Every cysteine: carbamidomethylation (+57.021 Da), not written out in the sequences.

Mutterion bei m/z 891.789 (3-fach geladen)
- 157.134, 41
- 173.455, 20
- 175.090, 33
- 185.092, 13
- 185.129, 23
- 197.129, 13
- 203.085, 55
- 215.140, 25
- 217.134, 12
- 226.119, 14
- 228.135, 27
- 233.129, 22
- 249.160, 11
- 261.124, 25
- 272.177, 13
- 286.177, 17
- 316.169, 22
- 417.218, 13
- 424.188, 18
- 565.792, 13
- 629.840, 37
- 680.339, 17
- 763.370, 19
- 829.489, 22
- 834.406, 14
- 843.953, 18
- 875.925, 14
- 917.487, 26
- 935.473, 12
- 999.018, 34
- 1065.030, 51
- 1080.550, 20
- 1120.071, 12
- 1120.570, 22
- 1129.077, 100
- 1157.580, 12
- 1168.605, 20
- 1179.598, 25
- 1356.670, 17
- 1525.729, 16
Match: MAITPYYFSLIDLNSDRCPIRK
Conf.: 0.90
Modifications: only the fixed ones | Molecular formula: C120H189N31O34S2 | Calculated monoisotopic mass: 2672.3455 Da | Share of listed intensity explained: 71% | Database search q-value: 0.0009 | Precursor neutral mass: 2672.345 Da | Residues the ladder does not order: M1-A2, S9-D12, L13-D16, R17-K22
Assigned peaks: 1129.077 y18++; 203.085 b2; 157.134 internal-AI-CO; 629.840 y10++; 999.018 y16++; 175.090 a2; 228.135 internal-LN; 917.487 y15++; 261.124 internal-PY; 1179.598 y19++; 215.140 internal-IT; 185.129 internal-AI; 1120.570 y18-NH3++; 233.129 internal-PY-CO; 829.489 y6; 316.169 b3; 1080.550 y17++; 843.953 y14++; 424.188 internal-PYY; 1356.670 y11-NH3; 286.177 internal-AIT; 417.218 b4; 197.129 internal-IT-H2O; 1120.071 y18-H2O++

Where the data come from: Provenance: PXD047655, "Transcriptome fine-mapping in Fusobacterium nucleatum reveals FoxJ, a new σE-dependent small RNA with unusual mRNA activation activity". Biological source: Fusobacterium nucleatum subsp. nucleatum ATCC 23726. Recorded for this sample: strain: ATCC 23726; material: cells; genome: NZ_CP028109.1. Protease: trypsin. For these measurements the instrument was Orbitrap Fusion and fragmentation was done by HCD.